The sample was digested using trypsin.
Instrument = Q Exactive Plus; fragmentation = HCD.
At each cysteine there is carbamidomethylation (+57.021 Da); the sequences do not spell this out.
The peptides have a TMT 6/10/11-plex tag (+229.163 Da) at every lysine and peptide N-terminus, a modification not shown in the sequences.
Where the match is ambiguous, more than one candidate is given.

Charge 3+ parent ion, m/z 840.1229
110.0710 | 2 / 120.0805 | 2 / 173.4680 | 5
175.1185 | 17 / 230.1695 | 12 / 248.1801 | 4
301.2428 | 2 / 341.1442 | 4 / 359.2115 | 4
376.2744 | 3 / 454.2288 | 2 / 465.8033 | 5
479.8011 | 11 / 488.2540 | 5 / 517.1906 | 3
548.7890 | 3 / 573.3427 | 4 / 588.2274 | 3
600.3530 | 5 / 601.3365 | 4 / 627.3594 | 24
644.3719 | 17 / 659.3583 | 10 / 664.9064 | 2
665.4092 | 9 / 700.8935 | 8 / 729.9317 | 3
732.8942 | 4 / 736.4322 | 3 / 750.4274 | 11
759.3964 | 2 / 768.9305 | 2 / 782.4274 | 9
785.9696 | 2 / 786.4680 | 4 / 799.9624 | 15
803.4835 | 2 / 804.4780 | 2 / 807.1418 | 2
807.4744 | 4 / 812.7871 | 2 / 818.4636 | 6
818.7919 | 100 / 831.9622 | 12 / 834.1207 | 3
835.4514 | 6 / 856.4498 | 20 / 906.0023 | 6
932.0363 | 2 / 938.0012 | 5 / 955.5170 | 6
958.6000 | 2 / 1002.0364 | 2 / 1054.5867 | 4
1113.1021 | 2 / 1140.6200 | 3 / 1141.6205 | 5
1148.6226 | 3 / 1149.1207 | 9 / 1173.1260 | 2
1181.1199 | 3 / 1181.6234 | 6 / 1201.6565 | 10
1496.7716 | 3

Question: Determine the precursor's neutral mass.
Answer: Applying (m/z − 1.00728) × 3 yields 2517.347 Da.

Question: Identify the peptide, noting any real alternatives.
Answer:
1. EEIKPM(ox)DFVVPDQIIDR - 0.99

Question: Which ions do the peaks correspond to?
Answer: y1 175.1185, y5 644.3719, y6 759.3964, y7 856.4498, y8 955.5170, y9 1054.5867, y10 1201.6565, b1 359.2115, b2 488.2540, b3 601.3365, b4 958.6000, b4(2+) 479.8011, b7(2+) 659.3583, b8(2+) 732.8942, b9(2+) 782.4274, b10(2+) 831.9622, b12(2+) 938.0012, b13(2+) 1002.0364, y13-CH4SO 1496.7716, a3 573.3427, parent-CH4SO(3+) 818.7919, parent-H2O(3+) 834.1207, internal PDQ 341.1442, internal PDQI 454.2288, imm. F 120.0805, intact tag 230.1695

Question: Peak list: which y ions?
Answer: y1, y5, y6, y7, y8, y9 and y10.

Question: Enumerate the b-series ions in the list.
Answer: b1, b2, b3, b4, b7, b8, b9, b10, b12 and b13.

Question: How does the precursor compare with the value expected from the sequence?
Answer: The theoretical value, m/z 840.1258, yields a relative error of -3.4 ppm.

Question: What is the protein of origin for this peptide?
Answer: S-methyl-5'-thioadenosine phosphorylase (CTHT_0044080, G0S904, Chaetomium thermophilum), residues 103 to 119.